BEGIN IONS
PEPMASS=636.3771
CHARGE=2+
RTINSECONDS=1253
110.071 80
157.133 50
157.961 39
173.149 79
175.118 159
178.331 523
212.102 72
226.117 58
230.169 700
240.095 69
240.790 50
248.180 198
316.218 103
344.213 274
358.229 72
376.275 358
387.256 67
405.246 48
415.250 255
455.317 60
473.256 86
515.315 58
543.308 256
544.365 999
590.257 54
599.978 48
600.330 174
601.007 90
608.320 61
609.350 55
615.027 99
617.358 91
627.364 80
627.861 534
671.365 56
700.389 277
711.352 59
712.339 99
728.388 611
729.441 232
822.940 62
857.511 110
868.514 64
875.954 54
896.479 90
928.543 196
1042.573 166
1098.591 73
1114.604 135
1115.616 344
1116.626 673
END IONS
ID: [+229.1629]-NAQGQPAK[+229.1629] [99%]
Modified residues: a TMT 6/10/11-plex tag on the N-terminus and a TMT 6/10/11-plex tag on K8
Chemical formula: C49[13C]8H96N14[15N]2O16
Share of listed intensity explained: 58%
Organism: Homo sapiens
Precursor neutral mass: 1270.740 Da
Interpreted peaks:
376.275 → y1
544.365 → y3
729.441 → y5
857.511 → y6
928.543 → y7
344.213 → b1
415.250 → b2
543.308 → b3
600.330 → b4
728.388 → b5
896.479 → b7
316.218 → a1
387.256 → a2
515.315 → a3
700.389 → a5
627.861 → parent-NH3++
226.117 → internal QP
230.169 → tag ion

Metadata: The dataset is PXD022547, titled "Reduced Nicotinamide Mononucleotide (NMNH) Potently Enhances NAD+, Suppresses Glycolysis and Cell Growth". The specimen is from Homo sapiens. Conditions of this sample: material: cultured cells. The proteins had been digested by trypsin. Recorded with HCD fragmentation (instrument: Orbitrap Fusion Lumos).